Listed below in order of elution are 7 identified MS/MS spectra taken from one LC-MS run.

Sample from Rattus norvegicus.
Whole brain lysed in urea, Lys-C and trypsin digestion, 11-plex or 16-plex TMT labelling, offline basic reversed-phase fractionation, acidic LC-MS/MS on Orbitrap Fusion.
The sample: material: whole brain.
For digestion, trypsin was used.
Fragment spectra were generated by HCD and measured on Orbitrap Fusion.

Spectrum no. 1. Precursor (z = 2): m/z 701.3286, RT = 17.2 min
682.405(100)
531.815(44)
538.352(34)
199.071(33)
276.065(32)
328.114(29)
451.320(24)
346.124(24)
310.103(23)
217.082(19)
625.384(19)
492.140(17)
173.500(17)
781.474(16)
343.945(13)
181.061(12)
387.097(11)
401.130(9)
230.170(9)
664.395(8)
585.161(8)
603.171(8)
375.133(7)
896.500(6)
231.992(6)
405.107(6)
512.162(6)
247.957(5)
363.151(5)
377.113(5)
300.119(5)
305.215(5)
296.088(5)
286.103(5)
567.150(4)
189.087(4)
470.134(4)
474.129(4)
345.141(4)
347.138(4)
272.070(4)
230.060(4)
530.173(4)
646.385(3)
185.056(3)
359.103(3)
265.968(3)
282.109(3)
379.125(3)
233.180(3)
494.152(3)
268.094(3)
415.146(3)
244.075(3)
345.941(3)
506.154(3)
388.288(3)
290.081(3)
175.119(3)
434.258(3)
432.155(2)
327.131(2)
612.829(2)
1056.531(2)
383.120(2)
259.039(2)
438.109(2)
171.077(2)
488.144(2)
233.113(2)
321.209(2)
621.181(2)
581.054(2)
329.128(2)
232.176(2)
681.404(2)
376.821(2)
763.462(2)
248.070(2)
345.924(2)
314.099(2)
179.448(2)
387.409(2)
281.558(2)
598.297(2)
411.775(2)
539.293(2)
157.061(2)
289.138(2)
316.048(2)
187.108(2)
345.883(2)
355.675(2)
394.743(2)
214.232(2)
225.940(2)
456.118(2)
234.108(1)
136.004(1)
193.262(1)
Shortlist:
1. [+42.0106]-SSEC[+57.0215]DVGSSK[+304.2071] [99%]
PTMs: acetylation on the N-terminus, carbamidomethylation on C4 and a TMTpro tag on K10 | Elemental formula: C49[13C]7H93N13[15N]2O24S | Monoisotopic mass: 1400.6414 Da | Measured neutral mass: 1400.643 Da
Annotation:
y1 +K[+304.2071]: 451.320
y2 +S: 538.352
y3 +S: 625.384
y4 +G: 682.405
y5 +V: 781.474
y6 +D: 896.500
y7 +C[+57.0215]: 1056.531
b2 +[+42.0106]-SS: 217.082
b3 +E: 346.124
b4 +C[+57.0215]: 506.154
b5 +D: 621.181
y4-H2O: 664.395
y5-H2O: 763.462
b2-H2O: 199.071
b3-H2O: 328.114
b4-H2O: 488.144
b5-H2O: 603.171
a2: 189.087
int(C[+57.0215]D-CO): 248.070
int(EC[+57.0215]-H2O): 272.070
int(C[+57.0215]D): 276.065
int(EC[+57.0215]): 290.081
int(SEC[+57.0215]-H2O): 359.103
int(C[+57.0215]DV): 375.133
int(SEC[+57.0215]): 377.113
int(EC[+57.0215]D-H2O): 387.097
int(EC[+57.0215]D): 405.107
int(C[+57.0215]DVG): 432.155
int(SEC[+57.0215]D): 492.140
intact tag: 305.215

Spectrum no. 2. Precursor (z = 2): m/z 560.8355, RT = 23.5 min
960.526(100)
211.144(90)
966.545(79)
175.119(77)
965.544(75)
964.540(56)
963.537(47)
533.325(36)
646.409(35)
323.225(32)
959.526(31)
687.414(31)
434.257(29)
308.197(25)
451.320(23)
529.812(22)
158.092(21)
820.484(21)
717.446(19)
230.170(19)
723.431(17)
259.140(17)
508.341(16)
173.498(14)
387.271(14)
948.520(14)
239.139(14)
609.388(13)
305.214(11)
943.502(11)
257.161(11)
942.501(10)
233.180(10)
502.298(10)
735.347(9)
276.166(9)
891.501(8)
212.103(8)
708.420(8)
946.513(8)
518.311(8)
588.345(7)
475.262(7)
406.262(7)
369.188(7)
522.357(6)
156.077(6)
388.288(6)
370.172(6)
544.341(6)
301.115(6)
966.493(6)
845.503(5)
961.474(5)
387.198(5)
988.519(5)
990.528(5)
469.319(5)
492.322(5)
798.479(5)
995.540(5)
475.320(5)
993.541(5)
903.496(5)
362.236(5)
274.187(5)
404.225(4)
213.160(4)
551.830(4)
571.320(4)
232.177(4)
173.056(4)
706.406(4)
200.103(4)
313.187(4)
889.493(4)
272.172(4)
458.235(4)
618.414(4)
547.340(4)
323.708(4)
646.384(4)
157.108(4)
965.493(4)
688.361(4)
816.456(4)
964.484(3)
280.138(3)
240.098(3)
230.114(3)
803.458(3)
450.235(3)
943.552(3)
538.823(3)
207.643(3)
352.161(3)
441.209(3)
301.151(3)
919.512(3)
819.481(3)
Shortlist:
1. [+304.2071]-EVLAQTR [99%]
PTMs: a TMTpro tag on the N-terminus | Elemental formula: C42[13C]7H86N12[15N]2O15 | Monoisotopic mass: 1119.6573 Da | Species: Rattus norvegicus | Measured neutral mass: 1119.656 Da
Annotation:
y1 +R: 175.119
y2 +T: 276.166
y3 +Q: 404.225
y4 +A: 475.262
y5 +L: 588.345
y6 +V: 687.414
b1 +[+304.2071]-E: 434.257
b2 +V: 533.325
b3 +L: 646.409
b4 +A: 717.446
b5 +Q: 845.503
y1-H2O: 157.108
y1-NH3: 158.092
y2-NH3: 259.140
y3-NH3: 387.198
y4-NH3: 458.235
y5-NH3: 571.320
a1: 406.262
a3: 618.414
parent-H2O++: 551.830
int(AQT): 301.151
int(LAQ): 313.187
intact tag: 305.214

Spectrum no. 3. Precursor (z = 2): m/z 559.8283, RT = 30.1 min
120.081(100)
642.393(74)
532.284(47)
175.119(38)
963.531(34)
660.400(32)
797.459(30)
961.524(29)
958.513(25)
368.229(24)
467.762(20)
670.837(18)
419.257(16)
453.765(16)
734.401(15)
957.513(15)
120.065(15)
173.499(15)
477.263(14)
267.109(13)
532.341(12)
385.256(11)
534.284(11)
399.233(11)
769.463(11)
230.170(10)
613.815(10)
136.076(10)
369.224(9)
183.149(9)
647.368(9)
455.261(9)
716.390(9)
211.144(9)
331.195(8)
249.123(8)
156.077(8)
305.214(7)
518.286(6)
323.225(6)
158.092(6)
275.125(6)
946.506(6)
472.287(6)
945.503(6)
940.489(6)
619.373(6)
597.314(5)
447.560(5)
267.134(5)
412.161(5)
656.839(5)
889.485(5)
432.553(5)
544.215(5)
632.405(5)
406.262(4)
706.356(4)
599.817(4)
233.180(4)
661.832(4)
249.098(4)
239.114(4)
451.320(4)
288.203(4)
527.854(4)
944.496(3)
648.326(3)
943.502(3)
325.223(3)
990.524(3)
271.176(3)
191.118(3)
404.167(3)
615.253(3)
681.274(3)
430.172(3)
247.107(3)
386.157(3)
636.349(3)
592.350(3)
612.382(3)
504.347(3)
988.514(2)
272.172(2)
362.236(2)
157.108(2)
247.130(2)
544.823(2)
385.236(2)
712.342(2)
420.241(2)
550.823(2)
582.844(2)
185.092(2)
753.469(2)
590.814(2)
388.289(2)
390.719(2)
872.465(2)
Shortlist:
1. [+304.2071]-GDGISPLR [99%]
PTMs: a TMTpro tag on the N-terminus | Elemental formula: C42[13C]7H84N12[15N]2O15 | Monoisotopic mass: 1117.6416 Da | Species: Rattus norvegicus | Measured neutral mass: 1117.642 Da
Annotation:
y1 +R: 175.119
y2 +L: 288.203
y3 +P: 385.256
y4 +S: 472.287
y6 +GI: 642.393
b1 +[+304.2071]-G: 362.236
b2 +D: 477.263
b3 +G: 534.284
b4 +I: 647.368
b5 +S: 734.401
y1-H2O: 157.108
y1-NH3: 158.092
y2-NH3: 271.176
y3-NH3: 368.229
y4-NH3: 455.261
b5-H2O: 716.390
a4: 619.373
parent-H2O++: 550.823
intact tag: 305.214

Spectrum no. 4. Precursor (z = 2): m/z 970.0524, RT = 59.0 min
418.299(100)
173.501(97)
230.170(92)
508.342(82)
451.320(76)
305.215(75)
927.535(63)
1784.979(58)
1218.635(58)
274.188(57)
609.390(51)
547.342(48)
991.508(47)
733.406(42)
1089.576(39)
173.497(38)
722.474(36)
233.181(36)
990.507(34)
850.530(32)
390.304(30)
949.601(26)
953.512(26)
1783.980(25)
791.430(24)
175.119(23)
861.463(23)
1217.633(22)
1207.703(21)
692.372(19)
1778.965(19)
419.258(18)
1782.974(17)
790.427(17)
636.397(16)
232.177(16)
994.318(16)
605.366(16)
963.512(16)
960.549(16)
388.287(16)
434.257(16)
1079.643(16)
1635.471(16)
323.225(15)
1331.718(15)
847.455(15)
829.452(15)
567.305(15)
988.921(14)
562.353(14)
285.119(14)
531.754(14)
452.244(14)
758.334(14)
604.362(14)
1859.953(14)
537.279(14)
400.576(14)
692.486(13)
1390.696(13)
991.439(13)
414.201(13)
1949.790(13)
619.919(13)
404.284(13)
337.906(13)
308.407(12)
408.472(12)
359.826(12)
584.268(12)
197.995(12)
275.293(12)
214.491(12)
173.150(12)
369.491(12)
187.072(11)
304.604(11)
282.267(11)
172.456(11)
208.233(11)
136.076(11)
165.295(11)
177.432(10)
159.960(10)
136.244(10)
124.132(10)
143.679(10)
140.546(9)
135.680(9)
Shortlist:
1. [+304.2071]-LEGEGAEVQLTGK[+304.2071] [99%]
PTMs: a TMTpro tag on the N-terminus and a TMTpro tag on K13 | Elemental formula: C72[13C]14H145N17[15N]4O28 | Monoisotopic mass: 1938.0919 Da | Species: Rattus norvegicus | Measured neutral mass: 1938.090 Da
Annotation:
y1 +K[+304.2071]: 451.320
y2 +G: 508.342
y3 +T: 609.390
y4 +L: 722.474
y5 +Q: 850.530
y6 +V: 949.601
b1 +[+304.2071]-L: 418.299
b2 +E: 547.342
b3 +G: 604.362
b4 +E: 733.406
b5 +G: 790.427
b6 +A: 861.463
b7 +E: 990.507
b8 +V: 1089.576
b9 +Q: 1217.633
a1: 390.304
intact tag: 305.215

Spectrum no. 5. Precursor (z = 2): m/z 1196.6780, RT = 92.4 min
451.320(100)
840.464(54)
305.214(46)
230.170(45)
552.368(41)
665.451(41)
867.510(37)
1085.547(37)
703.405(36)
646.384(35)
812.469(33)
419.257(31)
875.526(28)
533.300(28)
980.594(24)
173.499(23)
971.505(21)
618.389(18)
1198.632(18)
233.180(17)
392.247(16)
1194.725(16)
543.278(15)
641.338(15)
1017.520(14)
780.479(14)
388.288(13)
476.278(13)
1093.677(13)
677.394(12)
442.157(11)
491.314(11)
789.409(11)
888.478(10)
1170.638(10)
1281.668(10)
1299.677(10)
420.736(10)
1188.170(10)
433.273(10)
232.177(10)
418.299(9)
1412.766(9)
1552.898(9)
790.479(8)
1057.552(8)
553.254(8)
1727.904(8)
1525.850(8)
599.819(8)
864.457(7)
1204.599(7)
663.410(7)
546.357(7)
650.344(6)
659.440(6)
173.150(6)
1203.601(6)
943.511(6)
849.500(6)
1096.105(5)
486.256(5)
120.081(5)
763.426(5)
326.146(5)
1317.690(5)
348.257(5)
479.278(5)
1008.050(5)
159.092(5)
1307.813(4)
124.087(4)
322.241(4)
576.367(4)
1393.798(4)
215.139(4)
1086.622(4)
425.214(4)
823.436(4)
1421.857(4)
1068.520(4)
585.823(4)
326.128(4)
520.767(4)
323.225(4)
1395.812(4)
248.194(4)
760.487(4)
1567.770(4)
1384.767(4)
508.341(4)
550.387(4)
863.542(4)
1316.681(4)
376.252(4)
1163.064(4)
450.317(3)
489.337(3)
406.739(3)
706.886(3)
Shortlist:
1. [+304.2071]-NGGLGHMNITLLSDLTK[+304.2071] [99%]
PTMs: a TMTpro tag on the N-terminus and a TMTpro tag on K17 | Elemental formula: C92[13C]14H180N24[15N]4O31S | Monoisotopic mass: 2391.3441 Da | Species: Rattus norvegicus | Measured neutral mass: 2391.341 Da
Annotation:
y1 +K[+304.2071]: 451.320
y2 +T: 552.368
y3 +L: 665.451
y4 +D: 780.479
y5 +S: 867.510
y6 +L: 980.594
y7 +L: 1093.677
y8 +T: 1194.725
y9 +I: 1307.813
y10 +N: 1421.857
y11 +M: 1552.898
b1 +[+304.2071]-N: 419.257
b2 +G: 476.278
b3 +G: 533.300
b4 +L: 646.384
b5 +G: 703.405
b6 +H: 840.464
b7 +M: 971.505
b8 +N: 1085.547
b8++: 543.278
b9 +I: 1198.632
b9++: 599.819
b10 +T: 1299.677
b10++: 650.344
b11 +L: 1412.766
b11++: 706.886
b12 +L: 1525.850
b12++: 763.426
b14 +SD: 1727.904
b14++: 864.457
y5-H2O: 849.500
b6-NH3: 823.436
b8-NH3: 1068.520
b10-H2O: 1281.668
b10-H2O++: 641.338
a4: 618.389
a6: 812.469
a7: 943.511
a8: 1057.552
a9: 1170.638
a11: 1384.767
parent-NH3++: 1188.170
int(IT): 215.139
int(GHM): 326.128
intact tag: 305.214

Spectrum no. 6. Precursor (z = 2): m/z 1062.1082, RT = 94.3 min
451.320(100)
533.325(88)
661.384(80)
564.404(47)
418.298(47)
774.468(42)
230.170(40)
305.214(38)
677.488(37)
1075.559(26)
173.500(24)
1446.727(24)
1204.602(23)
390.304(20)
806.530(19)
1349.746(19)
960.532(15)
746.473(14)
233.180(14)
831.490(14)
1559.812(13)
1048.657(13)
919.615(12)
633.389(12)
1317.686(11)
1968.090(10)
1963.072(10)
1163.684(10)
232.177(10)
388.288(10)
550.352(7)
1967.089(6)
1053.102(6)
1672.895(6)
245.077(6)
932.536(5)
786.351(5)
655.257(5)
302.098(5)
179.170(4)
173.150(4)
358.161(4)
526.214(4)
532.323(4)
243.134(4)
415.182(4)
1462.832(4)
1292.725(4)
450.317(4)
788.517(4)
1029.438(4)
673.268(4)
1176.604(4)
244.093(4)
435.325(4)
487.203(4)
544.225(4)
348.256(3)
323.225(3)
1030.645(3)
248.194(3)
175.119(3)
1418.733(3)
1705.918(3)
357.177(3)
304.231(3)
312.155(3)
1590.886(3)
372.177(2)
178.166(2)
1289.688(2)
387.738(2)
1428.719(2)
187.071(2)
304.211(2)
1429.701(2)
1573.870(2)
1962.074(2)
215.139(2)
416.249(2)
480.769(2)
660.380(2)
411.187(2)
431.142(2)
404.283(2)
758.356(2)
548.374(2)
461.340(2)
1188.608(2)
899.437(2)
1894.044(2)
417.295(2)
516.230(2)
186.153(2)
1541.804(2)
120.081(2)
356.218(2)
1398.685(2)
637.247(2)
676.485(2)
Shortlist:
1. [+304.2071]-LDQIGEDELELLK[+304.2071] [99%]
PTMs: a TMTpro tag on the N-terminus and a TMTpro tag on K13 | Elemental formula: C82[13C]14H161N17[15N]4O31 | Monoisotopic mass: 2122.2018 Da | Species: Rattus norvegicus | Measured neutral mass: 2122.202 Da
Annotation:
y1 +K[+304.2071]: 451.320
y2 +L: 564.404
y3 +L: 677.488
y4 +E: 806.530
y5 +L: 919.615
y6 +E: 1048.657
y7 +D: 1163.684
y8 +E: 1292.725
y9 +G: 1349.746
y10 +I: 1462.832
y11 +Q: 1590.886
y12 +D: 1705.918
b1 +[+304.2071]-L: 418.298
b2 +D: 533.325
b3 +Q: 661.384
b4 +I: 774.468
b5 +G: 831.490
b6 +E: 960.532
b7 +D: 1075.559
b8 +E: 1204.602
b9 +L: 1317.686
b10 +E: 1446.727
b11 +L: 1559.812
b12 +L: 1672.895
y4-H2O: 788.517
y6-H2O: 1030.645
y11-NH3: 1573.870
b10-H2O: 1428.719
b10-NH3: 1429.701
b11-H2O: 1541.804
a1: 390.304
a3: 633.389
a4: 746.473
a6: 932.536
a8: 1176.604
a9: 1289.688
a10: 1418.733
parent-H2O++: 1053.102
int(GE): 187.071
int(EL-CO): 215.139
int(EL): 243.134
int(DQ): 244.093
int(ED): 245.077
int(GED): 302.098
int(LEL): 356.218
int(DQI): 357.177
int(DEL): 358.161
int(ELE): 372.177
int(IGED): 415.182
int(GEDE): 431.142
int(EDEL): 487.203
intact tag: 305.214

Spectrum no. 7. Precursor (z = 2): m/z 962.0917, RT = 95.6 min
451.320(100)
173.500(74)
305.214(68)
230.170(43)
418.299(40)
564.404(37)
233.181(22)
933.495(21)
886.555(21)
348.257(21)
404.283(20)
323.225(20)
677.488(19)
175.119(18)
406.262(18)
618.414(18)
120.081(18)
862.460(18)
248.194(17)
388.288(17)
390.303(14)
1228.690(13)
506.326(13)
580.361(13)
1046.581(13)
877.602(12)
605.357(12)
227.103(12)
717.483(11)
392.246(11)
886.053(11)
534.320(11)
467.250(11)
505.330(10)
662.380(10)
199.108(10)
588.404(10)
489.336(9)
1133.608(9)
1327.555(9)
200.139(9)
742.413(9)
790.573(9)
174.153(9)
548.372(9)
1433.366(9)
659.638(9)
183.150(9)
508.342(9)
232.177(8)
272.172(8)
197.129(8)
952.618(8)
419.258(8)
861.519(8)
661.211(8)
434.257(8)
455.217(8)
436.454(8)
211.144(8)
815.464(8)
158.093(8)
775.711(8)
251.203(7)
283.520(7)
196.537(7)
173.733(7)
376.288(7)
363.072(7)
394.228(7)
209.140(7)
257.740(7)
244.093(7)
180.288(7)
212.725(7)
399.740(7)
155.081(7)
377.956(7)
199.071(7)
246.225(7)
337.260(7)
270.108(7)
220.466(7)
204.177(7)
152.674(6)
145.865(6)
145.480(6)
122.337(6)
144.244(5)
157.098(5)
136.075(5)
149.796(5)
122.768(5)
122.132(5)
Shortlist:
1. [+304.2071]-TGAAGAEALSLLLK[+304.2071] [99%]
PTMs: a TMTpro tag on the N-terminus and a TMTpro tag on K14 | Elemental formula: C74[13C]14H153N17[15N]4O25 | Monoisotopic mass: 1922.1698 Da | Species: Rattus norvegicus | Measured neutral mass: 1922.169 Da
Annotation:
y1 +K[+304.2071]: 451.320
y2 +L: 564.404
y3 +L: 677.488
y4 +L: 790.573
y5 +S: 877.602
b1 +[+304.2071]-T: 406.262
b3 +GA: 534.320
b4 +A: 605.357
b5 +G: 662.380
b7 +AE: 862.460
b8 +A: 933.495
b9 +L: 1046.581
b10 +S: 1133.608
b11-H2O: 1228.690
a3: 506.326
intact tag: 305.214